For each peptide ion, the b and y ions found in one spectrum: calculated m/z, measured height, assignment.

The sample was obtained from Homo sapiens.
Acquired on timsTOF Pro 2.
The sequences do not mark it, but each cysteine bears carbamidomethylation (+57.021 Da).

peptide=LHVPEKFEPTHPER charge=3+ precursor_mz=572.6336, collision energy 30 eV
251.1503; 30% "b2+",
350.2187; 82% "b3+",
401.2143; 56% "y3+",
433.2118; 36% "y7++",
538.2732; 56% "y4+",
570.7935; 100% "y9++",
639.3209; 10% "y5+",
658.3433; 50% "b11++",
683.8411; 22% "y11++",
733.3754; 24% "y12++",
736.3737; 70% "y6+",
865.4163; 50% "y7+",
1012.4847; 38% "y8+",
1140.5796; 19% "y9+"

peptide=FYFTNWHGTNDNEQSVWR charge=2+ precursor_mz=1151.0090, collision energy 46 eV
361.1983; 15% "y2+",
547.2987; 15% "y4+",
675.3573; 37% "y5+",
804.3999; 15% "y6+",
918.4428; 100% "y7+",
996.4363; 36% "b7+",
1147.5127; 49% "y9+",
1154.5054; 60% "b9+",
1305.5818; 52% "y11+",
1442.6407; 15% "y12+"

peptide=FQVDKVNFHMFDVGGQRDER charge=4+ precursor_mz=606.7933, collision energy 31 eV
276.1343; 40% "b2+",
304.1616; 99% "y2+",
458.7334; 64% "y8++",
490.2296; 63% "b4+",
589.7811; 30% "y10++",
618.3246; 70% "b5+",
655.3013; 64% "y11++",
723.8307; 73% "y12++",
797.3650; 78% "y13++",
854.3865; 37% "y14++",
925.4382; 100% "b16++"

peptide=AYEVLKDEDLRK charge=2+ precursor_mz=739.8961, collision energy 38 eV
235.1077; 48% "b2+",
364.1503; 11% "b3+",
416.2980; 78% "y3+",
463.2187; 69% "b4+",
531.3250; 21% "y4+",
576.3028; 100% "b5+",
660.3675; 49% "y5+",
704.3978; 9% "b6+",
775.3945; 51% "y6+",
819.4247; 25% "b7+",
903.4894; 69% "y7+",
948.4673; 72% "b8+",
1016.5735; 24% "y8+",
1063.4943; 19% "b9+",
1115.6418; 24% "y9+",
1244.6844; 21% "y10+"

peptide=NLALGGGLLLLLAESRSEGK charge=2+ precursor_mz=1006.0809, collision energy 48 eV
299.1714; 23% "b3+",
420.2089; 74% "y4+",
469.2769; 65% "b5+",
576.3100; 56% "y5+",
583.3198; 58% "b7+",
663.3420; 74% "y6+",
696.4039; 28% "b8+",
792.3846; 100% "y7+",
809.4880; 84% "b9+",
863.4218; 23% "y8+",
976.5058; 23% "y9+",
1035.6561; 23% "b11+",
1089.5898; 98% "y10+",
1148.7401; 53% "b12+",
1315.7579; 58% "y12+",
1542.8850; 74% "y15+",
1599.9065; 72% "y16+"

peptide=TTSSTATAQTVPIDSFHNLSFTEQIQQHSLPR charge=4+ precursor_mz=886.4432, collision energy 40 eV
290.1347; 14% "b3+",
385.2558; 67% "y3+",
549.2515; 92% "b6+",
609.3467; 37% "y5+",
737.4053; 42% "y6+",
842.4443; 82% "y14++",
865.4639; 33% "y7+",
873.4207; 29% "b17++",
967.9952; 40% "y16++",
1106.6066; 34% "y9+",
1199.1010; 100% "y20++",
1247.6273; 32% "y21++",
1297.1615; 62% "y22++",
1347.6853; 40% "y23++"

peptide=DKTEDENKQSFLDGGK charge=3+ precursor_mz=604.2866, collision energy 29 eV
244.1292; 65% "b2+",
245.1370; 82% "y5++",
261.1557; 35% "y3+",
376.1827; 52% "y4+",
480.7171; 26% "b8++",
489.2668; 65% "y5+",
490.2640; 100% "y9++",
547.2855; 23% "y10++",
589.2464; 48% "b5+",
636.3351; 47% "y6+",
661.7966; 48% "b11++",
669.3203; 94% "y12++",
723.3672; 11% "y7+",
733.8416; 59% "y13++",
775.8521; 12% "b13++",
784.3654; 49% "y14++",
851.4258; 25% "y8+",
960.4269; 17% "b8+",
979.5208; 27% "y9+"

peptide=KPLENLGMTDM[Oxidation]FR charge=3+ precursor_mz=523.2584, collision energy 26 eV
322.1874; 6% "y2+",
343.1523; 72% "y5++",
348.2080; 31% "b6++",
468.2816; 21% "b4+",
469.2228; 21% "y3+",
582.3246; 60% "b5+",
584.2497; 44% "y4+",
685.2974; 100% "y5+",
695.4086; 17% "b6+",
752.4301; 22% "b7+",
816.3379; 23% "y6+",
873.3593; 36% "y7+",
883.4706; 32% "b8+"

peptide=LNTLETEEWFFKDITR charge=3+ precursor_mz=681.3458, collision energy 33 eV
276.1666; 34% "y2+",
329.1819; 61% "b3+",
389.2507; 55% "y3+",
463.7584; 55% "y7++",
504.2776; 48% "y4+",
556.7980; 53% "y8++",
621.3193; 100% "y9++",
632.3726; 74% "y5+",
672.3563; 42% "b6+",
685.8406; 39% "y10++",
736.3644; 24% "y11++",
779.4410; 39% "y6+",
800.8857; 65% "y12++",
801.3989; 36% "b7+",
857.4278; 69% "y13++",
907.9516; 30% "y14++",
926.5094; 76% "y7+",
964.9731; 50% "y15++",
1112.5887; 46% "y8+",
1241.6313; 11% "y9+",
1471.7216; 55% "y11+"

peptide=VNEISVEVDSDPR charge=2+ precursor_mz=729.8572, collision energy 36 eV
272.1717; 97% "y2+",
343.1612; 100% "b3+",
387.1987; 12% "y3+",
456.2453; 30% "b4+",
474.2307; 53% "y4+",
543.2773; 25% "b5+",
589.2576; 22% "y5+",
642.3457; 6% "b6+",
688.3260; 22% "y6+",
817.3687; 32% "y7+",
870.4567; 12% "b8+",
916.4371; 8% "y8+",
985.4836; 12% "b9+",
1003.4691; 77% "y9+",
1116.5531; 21% "y10+",
1245.5957; 23% "y11+"

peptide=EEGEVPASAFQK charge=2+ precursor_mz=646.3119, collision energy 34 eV
316.1139; 21% "b3+",
422.2398; 12% "y3+",
445.1565; 7% "b4+",
493.2769; 41% "y4+",
580.3090; 22% "y5+",
651.3461; 26% "y6+",
748.3988; 100% "y7+",
847.4672; 53% "y8+",
1033.5312; 22% "y10+"

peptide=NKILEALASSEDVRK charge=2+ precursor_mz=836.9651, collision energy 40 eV
243.1452; 85% "b2+",
356.2292; 74% "b3+",
469.3133; 26% "b4+",
517.3093; 79% "y4+",
1075.5742; 39% "y10+",
1317.7009; 100% "y12+",
1430.7849; 40% "y13+"

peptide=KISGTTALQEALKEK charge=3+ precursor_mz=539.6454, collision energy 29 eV
242.1863; 67% "b2+",
276.1554; 10% "y2+",
329.2183; 39% "b3+",
404.2504; 28% "y3+",
479.7820; 47% "y8++",
515.2824; 13% "b10++",
517.3344; 81% "y4+",
588.3351; 68% "b6+",
588.3715; 78% "y5+",
659.3723; 100% "b7+",
688.3750; 42% "y13++",
717.4141; 54% "y6+",
744.9171; 58% "y14++",
772.4564; 62% "b8+",
845.4727; 37% "y7+",
900.5149; 21% "b9+",
958.5568; 72% "y8+",
1231.6892; 44% "y11+"